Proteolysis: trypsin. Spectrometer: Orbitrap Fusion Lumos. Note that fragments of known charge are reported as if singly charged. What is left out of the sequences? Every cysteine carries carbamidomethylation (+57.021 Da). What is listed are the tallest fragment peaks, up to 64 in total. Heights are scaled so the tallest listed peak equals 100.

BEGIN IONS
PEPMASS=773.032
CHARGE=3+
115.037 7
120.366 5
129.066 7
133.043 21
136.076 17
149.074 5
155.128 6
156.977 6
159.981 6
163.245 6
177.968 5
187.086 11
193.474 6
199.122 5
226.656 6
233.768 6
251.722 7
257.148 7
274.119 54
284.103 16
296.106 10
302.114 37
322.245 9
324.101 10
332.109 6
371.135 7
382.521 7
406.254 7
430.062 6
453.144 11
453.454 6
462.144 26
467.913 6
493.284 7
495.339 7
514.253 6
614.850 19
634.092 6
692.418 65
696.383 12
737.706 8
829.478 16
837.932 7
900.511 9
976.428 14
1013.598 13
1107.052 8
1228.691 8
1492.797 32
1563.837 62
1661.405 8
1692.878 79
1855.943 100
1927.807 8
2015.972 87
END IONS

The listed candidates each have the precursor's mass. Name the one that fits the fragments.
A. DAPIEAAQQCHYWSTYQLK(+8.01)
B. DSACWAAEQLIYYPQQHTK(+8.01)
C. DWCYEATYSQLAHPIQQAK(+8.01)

Chosen: C (DWCYEATYSQLAHPIQQAK(+8.01)).

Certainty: 99%
Peaks accounted for:
Imm-C(cam): 133.043
Imm-Y: 136.076
y1: 155.128
a2: 274.119
b2-H2O: 284.103
internal-CY-CO: 296.106
b2: 302.114
internal-CY: 324.101
internal-CYE: 453.144
b3: 462.144
y11^2: 614.850
y6: 692.418
y12^2: 696.383
y7: 829.478
y15-H2O^2: 837.932
y8: 900.511
y9: 1013.598
y11: 1228.691
y13: 1492.797
y14: 1563.837
y15: 1692.878
y16: 1855.943
y17: 2015.972